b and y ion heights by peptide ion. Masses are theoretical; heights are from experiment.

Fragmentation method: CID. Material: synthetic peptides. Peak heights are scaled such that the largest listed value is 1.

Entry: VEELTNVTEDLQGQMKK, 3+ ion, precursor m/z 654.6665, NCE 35
229.118 = 0.056 b2
275.208 = 0.003 y2
296.168 = 0.016 y5(2+)
358.161 = 0.021 b3
360.197 = 0.009 y6(2+)
406.248 = 0.004 y3
416.739 = 0.003 y7(2+)
471.245 = 0.028 b4
474.253 = 0.003 y8(2+)
534.307 = 0.007 y4
538.774 = 0.007 y9(2+)
572.293 = 0.020 b5
589.298 = 0.029 y10(2+)
591.328 = 0.009 y5
638.832 = 0.019 y11(2+)
686.336 = 0.005 b6
695.853 = 0.035 y12(2+)
719.387 = 0.004 y6
746.377 = 0.192 y13(2+)
785.404 = 0.007 b7
802.919 = 0.194 y14(2+)
832.471 = 0.008 y7
867.441 = 1.000 y15(2+)
886.452 = 0.008 b8
908.443 = 0.018 b16(2+)
931.962 = 0.138 y16(2+)
947.498 = 0.001 y8
1015.494 = 0.003 b9
1076.541 = 0.002 y9
1130.521 = 0.001 b10
1177.588 = 0.001 y10
1243.605 = 0.001 b11
1276.657 = 0.001 y11
1371.664 = 0.001 b12
1491.747 = 0.001 y13

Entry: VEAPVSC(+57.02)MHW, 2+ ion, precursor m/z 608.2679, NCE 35
205.097 = 0.019 y1
229.118 = 0.428 b2
300.155 = 0.298 b3
342.156 = 0.045 y2
397.208 = 0.015 b4
410.167 = 0.006 y6(2+)
458.694 = 0.379 y7(2+)
473.197 = 0.035 y3
494.212 = 1.000 y8(2+)
496.277 = 0.079 b5
506.223 = 0.113 b9(2+)
558.734 = 0.076 y9(2+)
583.309 = 0.046 b6
633.227 = 0.079 y4
720.259 = 0.194 y5
743.339 = 0.024 b7
819.328 = 0.048 y6
874.380 = 0.028 b8
916.380 = 0.961 y7
987.418 = 0.535 y8
1011.439 = 0.041 b9
1116.460 = 0.042 y9

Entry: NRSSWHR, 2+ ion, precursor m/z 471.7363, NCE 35
175.119 = 0.092 y1
223.111 = 0.001 b4(2+)
271.151 = 0.028 b2
293.148 = 0.006 y4(2+)
312.178 = 0.009 y2
336.664 = 1.000 y5(2+)
358.183 = 0.021 b3
384.680 = 0.032 b6(2+)
414.715 = 0.026 y6(2+)
445.215 = 0.024 b4
498.257 = 0.007 y3
585.289 = 0.017 y4
631.295 = 0.020 b5
672.321 = 0.051 y5
768.354 = 0.128 b6
828.422 = 0.003 y6

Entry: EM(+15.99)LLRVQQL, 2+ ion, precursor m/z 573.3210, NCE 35
260.160 = 0.460 y2
277.085 = 0.067 b2
322.198 = 0.002 y5(2+)
330.181 = 0.002 b5(2+)
379.715 = 0.004 b6(2+)
388.219 = 0.177 y3
390.169 = 0.043 b3
435.282 = 0.223 y7(2+)
443.744 = 0.023 b7(2+)
487.287 = 0.204 y4
503.253 = 0.066 b4
507.774 = 1.000 b8(2+)
643.389 = 0.524 y5
659.354 = 0.155 b5
756.473 = 0.165 y6
758.423 = 0.167 b6
869.557 = 0.512 y7
886.482 = 0.417 b7
1014.540 = 0.013 b8
1016.592 = 0.002 y8

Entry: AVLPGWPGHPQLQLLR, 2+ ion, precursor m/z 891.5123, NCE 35
284.197 = 0.009 b3
288.203 = 0.003 y2
381.250 = 0.004 b4
401.287 = 0.007 y3
438.271 = 0.007 b5
458.245 = 0.002 b9(2+)
502.804 = 0.005 y8(2+)
529.346 = 0.012 y4
531.314 = 0.003 y9(2+)
570.801 = 0.002 b11(2+)
579.841 = 0.094 y10(2+)
624.350 = 0.114 b6
627.343 = 0.001 b12(2+)
642.430 = 0.016 y5
672.880 = 0.041 y11(2+)
691.372 = 0.003 b13(2+)
701.391 = 0.016 y12(2+)
721.403 = 0.008 b7
749.917 = 1.000 y13(2+)
770.488 = 0.007 y6
778.425 = 0.012 b8
804.456 = 0.008 b15(2+)
806.460 = 0.173 y14(2+)
855.994 = 0.013 y15(2+)
867.541 = 0.214 y7
915.484 = 0.081 b9
1004.600 = 0.022 y8
1012.536 = 0.004 b10
1061.621 = 0.026 y9
1140.595 = 0.010 b11
1158.674 = 0.554 y10
1253.679 = 0.008 b12
1344.754 = 0.013 y11
1381.738 = 0.007 b13
1401.775 = 0.016 y12
1494.822 = 0.006 b14
1498.828 = 0.072 y13
1607.906 = 0.015 b15
1611.912 = 0.001 y14